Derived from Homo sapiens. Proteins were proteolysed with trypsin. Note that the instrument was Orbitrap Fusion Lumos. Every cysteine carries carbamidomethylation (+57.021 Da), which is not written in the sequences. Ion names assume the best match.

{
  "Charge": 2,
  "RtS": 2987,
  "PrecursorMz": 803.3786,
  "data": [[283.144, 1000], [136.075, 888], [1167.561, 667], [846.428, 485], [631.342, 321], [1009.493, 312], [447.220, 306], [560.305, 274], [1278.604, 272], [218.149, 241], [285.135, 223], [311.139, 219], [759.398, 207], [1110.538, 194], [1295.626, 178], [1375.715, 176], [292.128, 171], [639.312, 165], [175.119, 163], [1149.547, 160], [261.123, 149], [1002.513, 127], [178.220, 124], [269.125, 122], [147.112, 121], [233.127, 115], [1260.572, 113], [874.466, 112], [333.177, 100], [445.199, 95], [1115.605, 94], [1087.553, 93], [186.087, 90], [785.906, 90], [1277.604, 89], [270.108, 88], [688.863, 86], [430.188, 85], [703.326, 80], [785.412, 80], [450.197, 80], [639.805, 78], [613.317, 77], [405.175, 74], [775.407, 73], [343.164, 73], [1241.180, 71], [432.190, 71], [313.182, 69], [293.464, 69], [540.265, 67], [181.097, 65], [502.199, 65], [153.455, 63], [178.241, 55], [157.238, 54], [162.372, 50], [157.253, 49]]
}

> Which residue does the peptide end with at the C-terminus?
That is lysine (K).

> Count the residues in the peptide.
14 residues in total.

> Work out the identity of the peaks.
147.112 is y1 | 218.149 is y2 | 333.177 is y3 | 447.220 is y4 | 560.305 is y5 | 631.342 is y6 | 759.398 is y7 | 846.428 is y8 | 1009.493 is y9 | 1110.538 is y10 | 1167.561 is y11 | 1295.626 is y12 | 311.139 is b2 | 430.188 is y4-NH3 | 1149.547 is y11-H2O | 1277.604 is y12-H2O | 1278.604 is y12-NH3 | 639.312 is y12-H2O++ | 639.805 is y12-NH3++ | 283.144 is a2 | 186.087 is internal QG | 292.128 is internal YQ | 450.197 is internal YQGT | 136.075 is imm(Y)

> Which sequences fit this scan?
FYQGTYSQALNDAK
Est. probability: 0.99

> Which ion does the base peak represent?
m/z 283.144 is labelled a2, which refers to the first 2 residues (FY), charge 1+, minus CO.

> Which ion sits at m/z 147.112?
Peak m/z 147.112 -> y1: the last residue (K), charge 1+.

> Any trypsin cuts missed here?
Zero.